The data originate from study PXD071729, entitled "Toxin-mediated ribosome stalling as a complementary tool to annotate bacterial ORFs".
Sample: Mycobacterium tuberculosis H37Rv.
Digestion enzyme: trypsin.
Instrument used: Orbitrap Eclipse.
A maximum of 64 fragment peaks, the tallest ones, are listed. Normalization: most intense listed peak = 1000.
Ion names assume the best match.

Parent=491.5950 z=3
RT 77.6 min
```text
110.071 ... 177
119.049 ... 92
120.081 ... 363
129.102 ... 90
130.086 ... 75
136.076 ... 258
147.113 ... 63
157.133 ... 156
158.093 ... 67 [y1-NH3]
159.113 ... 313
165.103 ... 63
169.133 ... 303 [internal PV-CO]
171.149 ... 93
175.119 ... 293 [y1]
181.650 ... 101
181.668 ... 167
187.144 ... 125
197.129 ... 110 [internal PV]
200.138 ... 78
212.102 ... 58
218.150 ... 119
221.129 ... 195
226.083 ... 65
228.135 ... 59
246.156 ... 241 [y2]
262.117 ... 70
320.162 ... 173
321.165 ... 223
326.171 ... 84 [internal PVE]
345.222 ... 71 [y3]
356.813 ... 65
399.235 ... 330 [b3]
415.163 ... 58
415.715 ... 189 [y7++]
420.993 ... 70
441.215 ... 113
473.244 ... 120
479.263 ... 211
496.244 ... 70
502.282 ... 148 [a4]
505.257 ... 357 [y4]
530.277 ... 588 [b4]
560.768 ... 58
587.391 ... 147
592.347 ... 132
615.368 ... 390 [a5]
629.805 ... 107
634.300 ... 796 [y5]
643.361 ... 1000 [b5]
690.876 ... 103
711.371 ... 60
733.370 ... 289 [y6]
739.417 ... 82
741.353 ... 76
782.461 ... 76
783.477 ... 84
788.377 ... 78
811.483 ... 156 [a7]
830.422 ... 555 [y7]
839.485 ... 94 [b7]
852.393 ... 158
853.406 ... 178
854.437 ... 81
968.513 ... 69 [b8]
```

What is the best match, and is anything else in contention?
RLEMLPVEC(cam)VAR, almost certain, 99%

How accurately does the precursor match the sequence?
Calculation gives m/z 491.5953, hence an error of -0.5 ppm.